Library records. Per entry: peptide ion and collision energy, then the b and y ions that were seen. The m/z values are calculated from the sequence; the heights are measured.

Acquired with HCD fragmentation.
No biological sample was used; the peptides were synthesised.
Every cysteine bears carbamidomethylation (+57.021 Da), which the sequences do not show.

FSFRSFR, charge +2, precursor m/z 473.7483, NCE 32
	175.119 = 10000 <y(1)>
	235.108 = 4263 <b(2)>
	283.164 = 656 <y(4)++>
	322.187 = 1147 <y(2)>
	356.698 = 2295 <y(5)++>
	400.214 = 3770 <y(6)++>
	409.219 = 6392 <y(3)>
	538.277 = 2131 <b(4)>
	625.309 = 2131 <b(5)>
	712.389 = 328 <y(5)>
	772.378 = 3442 <b(6)>
	799.421 = 820 <y(6)>

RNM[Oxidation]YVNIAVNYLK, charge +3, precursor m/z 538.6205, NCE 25
	147.113 = 500 <y(1)>
	209.597 = 500 <b(3)++>
	260.197 = 400 <y(2)>
	291.129 = 1300 <b(4)++>
	318.689 = 200 <y(5)++>
	340.663 = 2700 <b(5)++>
	354.208 = 300 <y(6)++>
	397.684 = 2100 <b(6)++>
	410.750 = 300 <y(7)++>
	418.187 = 2700 <b(3)>
	423.260 = 300 <y(3)>
	454.226 = 2500 <b(7)++>
	467.771 = 100 <y(8)++>
	489.745 = 600 <b(8)++>
	537.303 = 2500 <y(4)>
	539.279 = 1500 <b(9)++>
	581.250 = 5200 <b(4)>
	636.372 = 7002 <y(5)>
	677.832 = 200 <b(11)++>
	680.318 = 3000 <b(5)>
	707.409 = 10000 <y(6)>
	794.361 = 7500 <b(6)>
	820.493 = 1899 <y(7)>
	907.445 = 900 <b(7)>
	934.536 = 4600 <y(8)>
	978.483 = 400 <b(8)>

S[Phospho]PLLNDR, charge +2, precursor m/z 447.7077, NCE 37
	175.119 = 3401 <y(1)>
	290.146 = 500 <y(2)>
	364.208 = 300 <y(6)++>
	378.142 = 300 <b(3)>
	404.189 = 2400 <y(3)>
	517.273 = 10000 <y(4)>
	630.357 = 3601 <y(5)>
	727.410 = 700 <y(6)>

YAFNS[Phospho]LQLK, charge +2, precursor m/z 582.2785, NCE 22
	147.113 = 2100 <y(1)>
	235.108 = 8101 <b(2)>
	260.197 = 2000 <y(2)>
	382.176 = 1300 <b(3)>
	388.255 = 1200 <y(3)>
	465.228 = 6099 <y(7)++>
	496.219 = 600 <b(4)>
	500.747 = 1600 <y(8)++>
	501.340 = 500 <y(4)>
	668.338 = 1100 <y(5)>
	782.381 = 3301 <y(6)>
	904.360 = 500 <b(7)>
	929.449 = 10000 <y(7)>
	1000.486 = 3101 <y(8)>
	1017.444 = 500 <b(8)>

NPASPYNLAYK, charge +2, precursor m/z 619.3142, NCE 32
	147.113 = 5298 <y(1)>
	212.103 = 7798 <b(2)>
	283.140 = 3201 <b(3)>
	310.176 = 3301 <y(2)>
	370.172 = 1600 <b(4)>
	381.213 = 1801 <y(3)>
	434.732 = 2400 <y(7)++>
	478.248 = 500 <y(8)++>
	494.297 = 900 <y(4)>
	562.293 = 2100 <y(10)++>
	608.340 = 1700 <y(5)>
	630.288 = 400 <b(6)>
	771.404 = 2700 <y(6)>
	868.456 = 10000 <y(7)>
	955.488 = 6699 <y(8)>
	1026.526 = 2300 <y(9)>
	1123.578 = 400 <y(10)>

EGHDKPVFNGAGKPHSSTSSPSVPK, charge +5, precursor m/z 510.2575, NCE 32
	147.113 = 1000 <y(1)>
	187.071 = 200 <b(2)>
	244.166 = 10000 <y(2)>
	264.163 = 7100 <y(5)++>
	307.679 = 400 <y(6)++>
	324.130 = 600 <b(3)>
	343.234 = 1000 <y(3)>
	382.190 = 200 <b(7)++>
	430.266 = 2700 <y(4)>
	439.157 = 500 <b(4)>
	455.725 = 800 <b(8)++>
	512.746 = 300 <b(9)++>
	524.595 = 200 <b(15)+++>
	527.319 = 5698 <y(5)>
	541.257 = 400 <b(10)++>
	553.606 = 200 <b(16)+++>
	567.252 = 500 <b(5)>
	576.775 = 500 <b(11)++>
	582.617 = 300 <b(17)+++>
	605.286 = 500 <b(12)++>
	605.807 = 100 <y(12)++>
	614.351 = 800 <y(6)>
	616.299 = 500 <b(18)+++>
	645.310 = 600 <b(19)+++>
	669.333 = 200 <b(13)++>
	674.321 = 300 <b(20)+++>
	701.383 = 400 <y(7)>
	763.373 = 600 <b(7)>
	786.389 = 200 <b(15)++>
	910.442 = 600 <b(8)>
	1024.485 = 200 <b(9)>

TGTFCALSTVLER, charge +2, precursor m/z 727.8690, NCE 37
	159.076 = 3201 <b(2)>
	175.119 = 4900 <y(1)>
	260.124 = 3999 <b(3)>
	304.162 = 1200 <y(2)>
	407.193 = 300 <b(4)>
	417.246 = 1801 <y(3)>
	516.314 = 1300 <y(4)>
	567.223 = 100 <b(5)>
	617.362 = 2800 <y(5)>
	638.260 = 100 <b(6)>
	704.394 = 10000 <y(6)>
	817.478 = 7700 <y(7)>
	888.515 = 9800 <y(8)>
	1048.546 = 9800 <y(9)>
	1195.614 = 2900 <y(10)>
	1296.662 = 200 <y(11)>
	1353.683 = 100 <y(12)>

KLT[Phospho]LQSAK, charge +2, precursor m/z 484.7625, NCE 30
	147.113 = 8466 <y(1)>
	218.150 = 2052 <y(2)>
	242.186 = 10000 <b(2)>
	305.182 = 5128 <y(3)>
	423.200 = 1026 <b(3)>
	433.241 = 3334 <y(4)>
	546.325 = 7439 <y(5)>
	664.343 = 769 <b(5)>
	727.339 = 2052 <y(6)>
	751.375 = 1282 <b(6)>
	822.412 = 769 <b(7)>
	840.423 = 2564 <y(7)>

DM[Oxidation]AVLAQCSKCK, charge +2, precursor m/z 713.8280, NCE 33
	147.113 = 400 <y(1)>
	263.070 = 6299 <b(2)>
	307.143 = 1600 <y(2)>
	334.107 = 9600 <b(3)>
	433.175 = 3601 <b(4)>
	435.238 = 700 <y(3)>
	441.202 = 200 <y(7)++>
	497.744 = 800 <y(8)++>
	522.270 = 1100 <y(4)>
	546.259 = 800 <b(5)>
	547.278 = 1000 <y(9)++>
	582.797 = 1400 <y(10)++>
	617.296 = 500 <b(6)>
	656.315 = 700 <y(11)++>
	745.355 = 100 <b(7)>
	810.360 = 2300 <y(6)>
	881.397 = 7202 <y(7)>
	994.481 = 10000 <y(8)>
	1093.549 = 2800 <y(9)>
	1164.586 = 2800 <y(10)>
	1280.543 = 100 <b(11)>